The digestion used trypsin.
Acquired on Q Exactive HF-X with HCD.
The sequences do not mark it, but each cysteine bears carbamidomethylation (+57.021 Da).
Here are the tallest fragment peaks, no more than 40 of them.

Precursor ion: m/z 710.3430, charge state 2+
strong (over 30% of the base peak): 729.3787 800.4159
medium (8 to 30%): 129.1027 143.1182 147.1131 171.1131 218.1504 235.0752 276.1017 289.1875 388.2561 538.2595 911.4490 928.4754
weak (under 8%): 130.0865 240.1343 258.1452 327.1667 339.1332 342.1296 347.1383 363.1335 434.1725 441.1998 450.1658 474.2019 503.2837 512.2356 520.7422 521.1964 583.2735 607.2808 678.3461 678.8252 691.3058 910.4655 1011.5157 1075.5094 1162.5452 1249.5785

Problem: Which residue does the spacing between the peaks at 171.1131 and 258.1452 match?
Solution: For a gap of 87.0321, the match is serine (S), with residue mass 87.0320.

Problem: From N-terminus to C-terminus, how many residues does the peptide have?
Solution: Its length is 14 residues.

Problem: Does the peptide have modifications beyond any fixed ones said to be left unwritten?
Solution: Yes. Modification(s): oxidation on M5.

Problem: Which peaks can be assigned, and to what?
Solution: y1 at 147.11; y2 at 218.15; y3 at 289.19; y4 at 388.26; y5 at 503.28; y7 at 729.38; y8 at 800.42; y9 at 928.48; y10 at 1075.51; y10 2+ at 538.26; y11 at 1162.55; y12 at 1249.58; b2 at 171.11; b3 at 258.15; b7 at 691.31; y1-H2O at 129.10; y1-NH3 at 130.09; y9-H2O at 910.47; y9-NH3 at 911.45; y10-CH4SO at 1011.52; b3-H2O at 240.13; b4-H2O at 327.17; b5-H2O at 474.20; a2 at 143.12; p-CH4SO 2+ at 678.35; internal SM[Oxidation] at 235.08; internal M[Oxidation]Q at 276.10; internal PED at 342.13; internal M[Oxidation]QA at 347.14; internal SM[Oxidation]Q at 363.13; internal SM[Oxidation]QA at 434.17; internal PEDV at 441.20; internal SSM[Oxidation]Q at 450.17; internal PEDVA at 512.24; internal PEDVAA at 583.27

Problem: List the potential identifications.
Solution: GLSSM[Oxidation]QAPEDVAAK (prob. 0.99)

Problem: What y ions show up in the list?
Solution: y1, y2, y3, y4, y5, y7, y8, y9, y10, y11 and y12.